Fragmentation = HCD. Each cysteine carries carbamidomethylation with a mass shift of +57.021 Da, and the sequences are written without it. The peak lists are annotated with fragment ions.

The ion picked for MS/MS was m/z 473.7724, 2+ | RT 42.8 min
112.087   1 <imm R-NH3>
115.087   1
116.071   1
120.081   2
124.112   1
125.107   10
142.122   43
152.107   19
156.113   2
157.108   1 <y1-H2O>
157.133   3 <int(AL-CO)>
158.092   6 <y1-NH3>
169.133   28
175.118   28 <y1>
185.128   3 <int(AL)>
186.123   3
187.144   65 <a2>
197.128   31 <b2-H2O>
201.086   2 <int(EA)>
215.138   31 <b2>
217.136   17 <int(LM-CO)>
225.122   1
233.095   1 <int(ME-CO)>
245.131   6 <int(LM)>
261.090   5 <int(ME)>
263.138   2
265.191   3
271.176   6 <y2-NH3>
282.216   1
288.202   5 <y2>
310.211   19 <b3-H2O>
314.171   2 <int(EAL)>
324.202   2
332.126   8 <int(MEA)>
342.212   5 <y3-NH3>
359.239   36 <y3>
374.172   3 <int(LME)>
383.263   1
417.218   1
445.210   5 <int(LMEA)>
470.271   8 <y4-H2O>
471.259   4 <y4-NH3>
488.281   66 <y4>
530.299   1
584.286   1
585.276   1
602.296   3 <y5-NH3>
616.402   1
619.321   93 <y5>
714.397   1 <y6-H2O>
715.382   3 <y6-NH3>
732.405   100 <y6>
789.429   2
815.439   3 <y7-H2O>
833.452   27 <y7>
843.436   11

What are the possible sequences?
LTLMEALR - 99%